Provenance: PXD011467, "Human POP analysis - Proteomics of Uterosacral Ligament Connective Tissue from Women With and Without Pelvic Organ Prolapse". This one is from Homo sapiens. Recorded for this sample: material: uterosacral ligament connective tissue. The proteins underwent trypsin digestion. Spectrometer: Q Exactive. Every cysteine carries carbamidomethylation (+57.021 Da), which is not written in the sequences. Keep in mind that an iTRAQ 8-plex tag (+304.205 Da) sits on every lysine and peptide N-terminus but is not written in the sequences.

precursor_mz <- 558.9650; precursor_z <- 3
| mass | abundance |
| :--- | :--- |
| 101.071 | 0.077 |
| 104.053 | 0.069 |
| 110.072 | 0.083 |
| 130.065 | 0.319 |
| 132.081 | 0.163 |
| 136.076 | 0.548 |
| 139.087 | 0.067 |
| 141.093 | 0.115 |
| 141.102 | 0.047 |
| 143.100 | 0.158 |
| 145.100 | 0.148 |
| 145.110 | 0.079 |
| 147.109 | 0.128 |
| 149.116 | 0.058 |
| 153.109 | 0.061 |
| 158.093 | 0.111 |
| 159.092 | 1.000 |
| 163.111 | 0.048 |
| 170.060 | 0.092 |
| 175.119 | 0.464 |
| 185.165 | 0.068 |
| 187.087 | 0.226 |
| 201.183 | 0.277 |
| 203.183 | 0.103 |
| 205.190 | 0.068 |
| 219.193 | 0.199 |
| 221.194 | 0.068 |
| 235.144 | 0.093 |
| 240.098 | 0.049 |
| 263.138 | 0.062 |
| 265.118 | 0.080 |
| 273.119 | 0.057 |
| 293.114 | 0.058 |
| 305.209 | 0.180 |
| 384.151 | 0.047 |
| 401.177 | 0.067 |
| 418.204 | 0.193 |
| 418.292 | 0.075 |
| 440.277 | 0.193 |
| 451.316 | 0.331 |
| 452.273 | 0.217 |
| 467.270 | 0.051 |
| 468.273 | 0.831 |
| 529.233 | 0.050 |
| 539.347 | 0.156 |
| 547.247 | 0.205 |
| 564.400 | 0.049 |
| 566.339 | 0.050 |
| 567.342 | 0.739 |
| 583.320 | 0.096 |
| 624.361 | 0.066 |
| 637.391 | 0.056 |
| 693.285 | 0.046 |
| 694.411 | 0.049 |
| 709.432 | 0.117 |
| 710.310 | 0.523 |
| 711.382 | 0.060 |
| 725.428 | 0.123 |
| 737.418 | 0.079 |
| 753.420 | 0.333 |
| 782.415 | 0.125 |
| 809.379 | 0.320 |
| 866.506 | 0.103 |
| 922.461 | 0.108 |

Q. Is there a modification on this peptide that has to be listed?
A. No, none to report.

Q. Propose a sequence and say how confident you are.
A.
1. YVWLVYEQDR - near certain

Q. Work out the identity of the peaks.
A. 175.119 is y1, 418.204 is y3, 547.247 is y4, 710.310 is y5, 809.379 is y6, 922.461 is y7, 468.273 is b1, 567.342 is b2, 753.420 is b3, 866.506 is b4, 158.093 is y1-NH3, 273.119 is y2-NH3, 401.177 is y3-NH3, 529.233 is y4-H2O, 265.118 is y4-H2O^2, 693.285 is y5-NH3, 440.277 is a1, 539.347 is a2, 725.428 is a3, 235.144 is internal VY-CO, 263.138 is internal VY, 293.114 is internal YE, 101.071 is imm. Q, 136.076 is imm. Y, 159.092 is imm. W

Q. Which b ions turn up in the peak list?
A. b1, b2, b3 and b4.

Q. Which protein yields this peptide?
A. Phosphatidylethanolamine-binding protein 1 (PEBP1, P30086), residues 120 to 129.

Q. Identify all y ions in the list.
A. y1, y3, y4, y5, y6 and y7.